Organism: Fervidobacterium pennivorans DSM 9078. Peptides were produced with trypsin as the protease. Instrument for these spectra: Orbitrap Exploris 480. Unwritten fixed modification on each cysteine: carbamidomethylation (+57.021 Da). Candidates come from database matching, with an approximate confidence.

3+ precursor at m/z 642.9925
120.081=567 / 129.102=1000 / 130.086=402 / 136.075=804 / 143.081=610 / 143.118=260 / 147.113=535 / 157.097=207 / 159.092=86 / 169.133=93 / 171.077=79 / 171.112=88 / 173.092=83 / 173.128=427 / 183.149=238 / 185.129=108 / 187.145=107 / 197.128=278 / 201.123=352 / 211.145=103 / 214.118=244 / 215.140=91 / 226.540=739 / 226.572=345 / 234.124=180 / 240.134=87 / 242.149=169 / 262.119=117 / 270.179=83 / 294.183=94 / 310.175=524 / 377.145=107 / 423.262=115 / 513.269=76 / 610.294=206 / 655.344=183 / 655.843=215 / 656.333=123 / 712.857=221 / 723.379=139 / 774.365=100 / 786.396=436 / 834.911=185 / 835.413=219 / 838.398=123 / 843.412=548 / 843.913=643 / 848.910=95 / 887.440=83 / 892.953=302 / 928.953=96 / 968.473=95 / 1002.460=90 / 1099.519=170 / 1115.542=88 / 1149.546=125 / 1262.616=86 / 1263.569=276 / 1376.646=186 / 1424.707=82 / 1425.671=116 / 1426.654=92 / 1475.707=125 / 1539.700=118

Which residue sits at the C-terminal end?
The residue is lysine (K).

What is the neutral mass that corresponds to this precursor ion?
The m/z less the proton mass (1.00728), all multiplied by 3, is 1925.956 Da.

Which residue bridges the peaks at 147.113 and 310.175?
The difference is 163.062, which corresponds to tyrosine (Y), residue mass 163.063.

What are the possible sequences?
AAVNFDLLDRMEELYK
Probability: 0.99

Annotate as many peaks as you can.
imm. F: 120.081
y1-18: 129.102
y1-17: 130.086
imm. Y: 136.075
b2: 143.081
y1: 147.113
b3: 242.149
y2: 310.175
NFD internal: 377.145
y3: 423.262
y10^2+: 655.344
y10^2+ 13C: 655.843
y11^2+: 712.857
y12^2+: 786.396
y13^2+: 843.412
y13^2+ 13C: 843.913
y14^2+: 892.953
y11: 1424.707

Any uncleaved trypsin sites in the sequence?
1 missed: after R10.

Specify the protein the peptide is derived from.
Phosphomannomutase (Ferpe_0261, H9UA64), residues 359 to 374.